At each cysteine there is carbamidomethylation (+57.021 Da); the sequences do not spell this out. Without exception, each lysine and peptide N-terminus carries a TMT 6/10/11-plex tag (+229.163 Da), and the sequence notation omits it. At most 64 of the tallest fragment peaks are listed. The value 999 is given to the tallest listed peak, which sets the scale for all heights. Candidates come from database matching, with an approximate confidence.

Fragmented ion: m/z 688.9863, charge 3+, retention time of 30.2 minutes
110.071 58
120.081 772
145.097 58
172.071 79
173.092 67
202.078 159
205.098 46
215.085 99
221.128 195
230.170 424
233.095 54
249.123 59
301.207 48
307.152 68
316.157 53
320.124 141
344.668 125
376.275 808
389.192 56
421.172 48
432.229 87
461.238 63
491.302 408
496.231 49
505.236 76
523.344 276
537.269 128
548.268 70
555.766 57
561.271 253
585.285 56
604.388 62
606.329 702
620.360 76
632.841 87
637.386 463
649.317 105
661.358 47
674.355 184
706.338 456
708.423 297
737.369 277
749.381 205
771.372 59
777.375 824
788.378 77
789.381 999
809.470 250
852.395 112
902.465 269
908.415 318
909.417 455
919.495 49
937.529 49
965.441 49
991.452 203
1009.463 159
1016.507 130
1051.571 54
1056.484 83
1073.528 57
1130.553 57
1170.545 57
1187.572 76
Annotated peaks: 376.28 [y1 +K], 491.30 [y2 +D], 606.33 [y3 +N[Deamidated]], 737.37 [y4 +M], 852.40 [y5 +D], 909.42 [y6 +G], 1056.48 [y7 +F], 301.21 [b1 +A], 461.24 [b2 +C], 548.27 [b3 +S], 649.32 [b4 +T], 706.34 [b5 +G], 777.38 [b6 +A], 908.42 [b7 +M], 1009.46 [b8 +T], 991.45 [b8-18], 749.38 [a6], 205.10 [internal FG], 215.09 [internal MT-18], 221.13 [internal TF-28], 233.10 [internal MT], 249.12 [internal TF], 320.12 [internal FGD], 421.17 [internal TFGD], 120.08 [F immonium], 230.17 [intact tag]
Sequence: ACSTGAMTFGDMN[Deamidated]DK, 99%
Mods: deamidation on N13
Chemical formula: C79[13C]8H139N19[15N]2O30S3
Monoisotopic mass: 2063.9368 Da
Error: +0.1 ppm

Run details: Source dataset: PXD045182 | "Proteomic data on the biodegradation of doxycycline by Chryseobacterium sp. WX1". The sample material stems from Chryseobacterium sp. P567. Recorded for this sample: strain: WX1; material: cells; time: 24 h; medium: doxycycline degradation medium. The enzyme used for digestion was trypsin. Spectra from Orbitrap Exploris 480, fragmentation method HCD.